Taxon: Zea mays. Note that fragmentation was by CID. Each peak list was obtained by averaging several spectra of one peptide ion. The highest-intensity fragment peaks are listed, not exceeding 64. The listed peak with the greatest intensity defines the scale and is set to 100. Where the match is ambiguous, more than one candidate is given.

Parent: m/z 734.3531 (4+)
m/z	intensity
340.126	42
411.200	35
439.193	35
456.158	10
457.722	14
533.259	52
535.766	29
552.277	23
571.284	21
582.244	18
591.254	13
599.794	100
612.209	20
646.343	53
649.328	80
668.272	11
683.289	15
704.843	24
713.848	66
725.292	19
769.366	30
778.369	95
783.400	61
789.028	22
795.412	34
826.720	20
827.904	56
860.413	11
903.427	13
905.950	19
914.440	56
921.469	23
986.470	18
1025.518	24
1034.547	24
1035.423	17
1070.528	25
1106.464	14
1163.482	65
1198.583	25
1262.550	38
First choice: EPMVIGHEC[Carbamidomethyl]AGVVEEVGAGVMHLSVGDR (99%)
Modifications: carbamidomethylation on C9
Elemental formula: C123H200N36O41S3
Intensity explained: 82%
Labelled peaks:
ion	m/z
b3-H2O	340.126
b4-H2O	439.193
y8^2	457.722
y5	533.259
y10^2	535.766
y16^3	552.277
y11^2	571.284
b11-H2O^2	582.244
b11^2	591.254
y12^2	599.794
y6	646.343
y13^2	649.328
y14-H2O^2	704.843
y14^2	713.848
y15-H2O^2	769.366
y15^2	778.369
y7	783.400
y23^3	789.028
y24^3	826.720
y16^2	827.904
y26^3	903.427
y18^2	905.950
y8	914.440
b9-H2O	1035.423
y10	1070.528
b10-H2O	1106.464
b11-H2O	1163.482
y12	1198.583
b12-H2O	1262.550